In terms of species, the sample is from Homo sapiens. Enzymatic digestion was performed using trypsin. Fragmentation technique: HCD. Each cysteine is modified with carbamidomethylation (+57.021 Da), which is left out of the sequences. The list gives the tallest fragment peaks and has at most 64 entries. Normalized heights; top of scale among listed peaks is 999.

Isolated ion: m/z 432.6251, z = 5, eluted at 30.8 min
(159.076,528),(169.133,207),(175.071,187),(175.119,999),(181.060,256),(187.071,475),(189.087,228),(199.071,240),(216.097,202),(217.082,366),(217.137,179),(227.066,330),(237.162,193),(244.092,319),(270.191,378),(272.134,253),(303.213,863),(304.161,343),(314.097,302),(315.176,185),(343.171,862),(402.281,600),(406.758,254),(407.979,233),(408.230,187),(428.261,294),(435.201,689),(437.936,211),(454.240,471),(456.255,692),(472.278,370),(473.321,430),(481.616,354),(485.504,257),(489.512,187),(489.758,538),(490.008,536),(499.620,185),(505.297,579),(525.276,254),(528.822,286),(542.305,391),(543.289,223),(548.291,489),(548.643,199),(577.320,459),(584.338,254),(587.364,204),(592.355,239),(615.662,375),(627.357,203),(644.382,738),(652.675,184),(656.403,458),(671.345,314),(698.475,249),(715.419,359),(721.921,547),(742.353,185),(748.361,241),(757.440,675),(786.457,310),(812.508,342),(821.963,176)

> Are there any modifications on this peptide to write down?
No reportable modification.

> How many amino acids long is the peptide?
The peptide is 20 residues long.

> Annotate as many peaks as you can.
175.119: y1, 303.213: y2, 402.281: y3, 473.321: y4, 237.162: y4^2, 587.364: y5, 644.382: y6, 715.419: y7, 786.457: y8, 592.355: y11^2, 656.403: y12^2, 437.936: y12^3, 721.921: y13^2, 481.616: y13^3, 757.440: y14^2, 505.297: y14^3, 821.963: y15^2, 577.320: y16^3, 615.662: y17^3, 187.071: b2, 627.357: y6-NH3, 159.076: a2, 189.087: int SE-CO, 199.071: int SE-H2O, 216.097: int DQ-CO, 217.082: int SE, 244.092: int DQ, 270.191: int RL

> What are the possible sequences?
1) ADQDSEAMKRLQAAGNAVKR	very high, 99%

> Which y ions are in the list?
y1, y2, y3, y4, y5, y6, y7, y8, y11, y12, y13, y14, y15, y16 and y17.